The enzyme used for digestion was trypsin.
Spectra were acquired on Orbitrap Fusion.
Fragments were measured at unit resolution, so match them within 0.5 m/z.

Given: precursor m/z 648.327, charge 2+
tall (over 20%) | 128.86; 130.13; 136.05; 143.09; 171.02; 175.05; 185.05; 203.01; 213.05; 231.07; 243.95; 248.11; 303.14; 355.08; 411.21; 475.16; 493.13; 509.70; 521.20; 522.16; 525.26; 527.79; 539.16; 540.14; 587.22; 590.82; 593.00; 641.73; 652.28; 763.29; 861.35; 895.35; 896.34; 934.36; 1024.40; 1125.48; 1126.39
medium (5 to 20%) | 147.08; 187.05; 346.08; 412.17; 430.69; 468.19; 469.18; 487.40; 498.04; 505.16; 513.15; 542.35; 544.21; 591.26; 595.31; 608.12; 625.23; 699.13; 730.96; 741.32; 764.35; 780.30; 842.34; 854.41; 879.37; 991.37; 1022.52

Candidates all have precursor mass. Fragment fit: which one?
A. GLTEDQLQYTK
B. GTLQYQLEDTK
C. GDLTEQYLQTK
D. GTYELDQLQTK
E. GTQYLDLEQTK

A (GLTEDQLQYTK). Matched ions (b and y): 11 for A, 6 for B, 4 for C, 3 for D and 3 for E.

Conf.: 99%
Labelled peaks:
136.05,immonium Y
143.09,a2
147.08,y1
171.02,b2
231.07,y2-NH3
248.11,y2
411.21,y3
412.17,y3 isotope
521.20,y4-H2O
522.16,y4-NH3
539.16,y4
540.14,y4 isotope
652.28,y5
763.29,y6-NH3
764.35,y6-NH3 isotope
780.30,y6
895.35,y7
896.34,y7 isotope
1024.40,y8
1125.48,y9
1126.39,y9 isotope